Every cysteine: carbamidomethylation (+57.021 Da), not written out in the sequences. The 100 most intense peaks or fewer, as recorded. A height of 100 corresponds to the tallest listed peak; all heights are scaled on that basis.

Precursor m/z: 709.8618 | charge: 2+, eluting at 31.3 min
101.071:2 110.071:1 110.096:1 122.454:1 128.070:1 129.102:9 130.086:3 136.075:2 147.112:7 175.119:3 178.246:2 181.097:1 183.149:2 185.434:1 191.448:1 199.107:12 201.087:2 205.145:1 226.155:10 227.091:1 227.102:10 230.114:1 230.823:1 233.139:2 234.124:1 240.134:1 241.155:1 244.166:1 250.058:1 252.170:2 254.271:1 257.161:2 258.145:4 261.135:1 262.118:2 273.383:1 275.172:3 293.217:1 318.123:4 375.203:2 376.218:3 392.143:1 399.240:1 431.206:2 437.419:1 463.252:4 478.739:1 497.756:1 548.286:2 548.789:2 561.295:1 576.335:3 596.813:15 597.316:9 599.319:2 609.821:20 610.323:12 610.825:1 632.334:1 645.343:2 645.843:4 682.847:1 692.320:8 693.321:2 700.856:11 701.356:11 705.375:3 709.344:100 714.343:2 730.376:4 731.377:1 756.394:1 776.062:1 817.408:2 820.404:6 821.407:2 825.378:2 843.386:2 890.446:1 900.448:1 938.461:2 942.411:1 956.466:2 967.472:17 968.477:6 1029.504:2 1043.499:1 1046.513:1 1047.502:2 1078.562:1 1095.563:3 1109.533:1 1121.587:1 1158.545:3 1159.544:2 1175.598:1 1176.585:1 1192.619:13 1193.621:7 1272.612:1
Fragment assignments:
147.11 y1
275.17 y2
376.22 y3
463.25 y4
576.34 y5
705.38 y6
820.40 y7
967.47 y8
1095.56 y9
548.29 y9++
1192.62 y10
596.81 y10++
632.33 y11++
227.10 b2
599.32 b5
714.34 b6
843.39 b7
956.47 b8
478.74 b8++
1043.50 b9
1272.61 b11
129.10 y1-H2O
130.09 y1-NH3
257.16 y2-H2O
258.15 y2-NH3
1175.60 y10-NH3
825.38 b7-H2O
938.46 b8-H2O
128.07 a1
199.11 a2
700.86 prec-H2O++
226.16 int PK
230.11 int TQ
392.14 int FDE
730.38 int PKFDEL
101.07 Q immonium
548.79 y9++ iso1
597.32 y10++ iso1
701.36 prec-H2O++ iso1
731.38 int PKFDEL iso1
821.41 y7 iso1
968.48 y8 iso1
1193.62 y10 iso1
Leading candidate: [+26.0157]-EAPKFDELSTQK (confidence 0.80)

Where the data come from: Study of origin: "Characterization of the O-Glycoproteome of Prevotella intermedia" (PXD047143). Sample origin: Prevotella intermedia ATCC 25611 = DSM 20706. Sample details: strain: ATCC 25611. Protein cleavage by trypsin. Run on Orbitrap Fusion Lumos.